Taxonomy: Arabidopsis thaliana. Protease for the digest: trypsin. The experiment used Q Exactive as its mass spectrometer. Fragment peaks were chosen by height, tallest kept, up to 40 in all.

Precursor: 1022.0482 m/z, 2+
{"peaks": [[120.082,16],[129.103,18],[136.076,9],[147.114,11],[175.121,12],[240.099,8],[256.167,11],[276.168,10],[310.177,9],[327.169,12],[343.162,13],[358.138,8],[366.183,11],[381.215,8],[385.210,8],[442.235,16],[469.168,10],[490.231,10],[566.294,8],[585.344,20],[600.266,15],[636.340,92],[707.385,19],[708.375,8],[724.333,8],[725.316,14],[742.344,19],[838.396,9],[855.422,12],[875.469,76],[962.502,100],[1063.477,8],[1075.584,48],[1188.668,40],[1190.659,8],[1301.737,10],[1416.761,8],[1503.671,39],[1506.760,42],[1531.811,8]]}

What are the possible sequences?
1. AALEQNDILISPAAPSAAYK	99%

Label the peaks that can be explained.
  129.10 y(1)-H2O
  136.08 imm Y
  147.11 y(1)
  256.17 b(3)
  310.18 y(2)
  327.17 int SPAA
  343.16 int NDI
  358.14 int QND
  381.22 y(3)
  385.21 b(4)
  442.24 int ALEQ
  490.23 int PSAAY
  636.34 y(6)
  707.39 y(7)
  724.33 b(7)-H2O
  725.32 b(7)-NH3
  742.34 b(7)
  838.40 b(8)-NH3
  855.42 b(8)
  875.47 y(9)
  962.50 y(10)
  1075.58 y(11)
  1188.67 y(12)
  1301.74 y(13)
  1416.76 y(14)

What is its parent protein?
Glutamyl-tRNA(Gln) amidotransferase subunit A, chloroplastic/mitochondrial (GATA, Q9LI77), residues 434 to 453.

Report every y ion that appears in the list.
y1, y2, y3, y6, y7, y9, y10, y11, y12, y13 and y14.

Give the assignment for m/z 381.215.
The peak at m/z 381.215 is the ion y(3), which here means the last 3 residues (AYK), charge 1+.